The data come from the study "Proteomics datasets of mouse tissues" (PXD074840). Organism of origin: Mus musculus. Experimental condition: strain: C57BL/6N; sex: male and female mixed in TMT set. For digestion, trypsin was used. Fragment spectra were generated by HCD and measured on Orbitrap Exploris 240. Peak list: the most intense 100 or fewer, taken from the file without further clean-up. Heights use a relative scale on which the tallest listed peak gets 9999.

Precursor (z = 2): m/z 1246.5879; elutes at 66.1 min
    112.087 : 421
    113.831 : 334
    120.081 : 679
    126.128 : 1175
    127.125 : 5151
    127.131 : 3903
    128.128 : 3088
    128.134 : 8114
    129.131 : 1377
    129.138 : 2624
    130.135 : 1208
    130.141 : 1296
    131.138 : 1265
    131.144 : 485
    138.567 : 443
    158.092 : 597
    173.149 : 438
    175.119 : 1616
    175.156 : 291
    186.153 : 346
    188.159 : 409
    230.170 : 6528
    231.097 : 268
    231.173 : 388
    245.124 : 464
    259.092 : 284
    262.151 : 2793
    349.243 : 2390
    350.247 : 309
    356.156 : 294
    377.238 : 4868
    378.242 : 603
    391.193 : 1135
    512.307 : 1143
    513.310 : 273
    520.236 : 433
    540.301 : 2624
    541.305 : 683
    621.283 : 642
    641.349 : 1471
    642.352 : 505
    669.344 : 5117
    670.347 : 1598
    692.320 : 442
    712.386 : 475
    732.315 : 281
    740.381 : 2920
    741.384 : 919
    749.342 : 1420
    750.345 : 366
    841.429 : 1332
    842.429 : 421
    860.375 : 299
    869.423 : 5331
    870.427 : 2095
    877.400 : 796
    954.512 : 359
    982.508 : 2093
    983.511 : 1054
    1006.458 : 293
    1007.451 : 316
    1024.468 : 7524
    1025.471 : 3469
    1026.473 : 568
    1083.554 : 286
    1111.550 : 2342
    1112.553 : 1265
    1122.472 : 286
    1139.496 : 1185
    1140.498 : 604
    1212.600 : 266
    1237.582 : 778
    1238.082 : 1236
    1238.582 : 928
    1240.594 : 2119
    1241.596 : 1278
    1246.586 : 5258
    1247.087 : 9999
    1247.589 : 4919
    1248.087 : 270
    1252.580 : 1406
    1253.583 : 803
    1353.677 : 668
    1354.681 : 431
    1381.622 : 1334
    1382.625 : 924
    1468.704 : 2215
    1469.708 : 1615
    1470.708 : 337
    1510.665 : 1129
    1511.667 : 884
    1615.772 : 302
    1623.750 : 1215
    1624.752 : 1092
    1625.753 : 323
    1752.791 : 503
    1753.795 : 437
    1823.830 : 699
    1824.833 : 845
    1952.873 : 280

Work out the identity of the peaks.
175.119: y1
262.151: y2
391.193: y3
520.236: y4
621.283: y5
692.320: y6
749.342: y7
877.400: y8
1024.468: y9
1139.496: y10
1252.580: y11
1381.622: y12
1510.665: y13
1623.750: y14
1752.791: y15
1823.830: y16
1952.873: y17
377.238: b1
540.301: b2
669.344: b3
740.381: b4
869.423: b5
982.508: b6
1111.550: b7
1240.594: b8
1353.677: b9
1468.704: b10
1615.772: b11
158.092: y1-NH3
245.124: y2-NH3
732.315: y7-NH3
860.375: y8-NH3
1006.458: y9-H2O
1007.451: y9-NH3
1122.472: y10-NH3
349.243: a1
512.307: a2
641.349: a3
712.386: a4
841.429: a5
954.512: a6
1083.554: a7
1212.600: a8
1237.582: prec-H2O^2+
1246.586: prec^2+
231.097: int(TE)
259.092: int(EE)
112.087: imm(R-NH3)
120.081: imm(F)
230.170: whole tag
126.128: tag reporter
127.125: tag reporter
127.131: tag reporter
128.128: tag reporter
128.134: tag reporter
129.131: tag reporter
129.138: tag reporter
130.135: tag reporter
130.141: tag reporter
131.138: tag reporter
131.144: tag reporter
231.173: whole tag iso1
350.247: a1 iso1
378.242: b1 iso1
513.310: a2 iso1
541.305: b2 iso1
642.352: a3 iso1
670.347: b3 iso1
741.384: b4 iso1
750.345: y7 iso1
842.429: a5 iso1
870.427: b5 iso1
983.511: b6 iso1
1025.471: y9 iso1
1026.473: y9 iso2
1112.553: b7 iso1
1140.498: y10 iso1
1238.082: prec-H2O^2+ iso1
1238.582: prec-H2O^2+ iso2
1241.596: b8 iso1
1247.087: prec^2+ iso1
1247.589: prec^2+ iso2
1248.087: prec^2+ iso3
1253.583: y11 iso1
1354.681: b9 iso1
1382.625: y12 iso1
1469.708: b10 iso1
1470.708: b10 iso2
1511.667: y13 iso1
1624.752: y14 iso1
1625.753: y14 iso2
1753.795: y15 iso1
1824.833: y16 iso1

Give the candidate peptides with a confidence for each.
[+229.1629]-FYEAELEELDFQGATEESR (99%)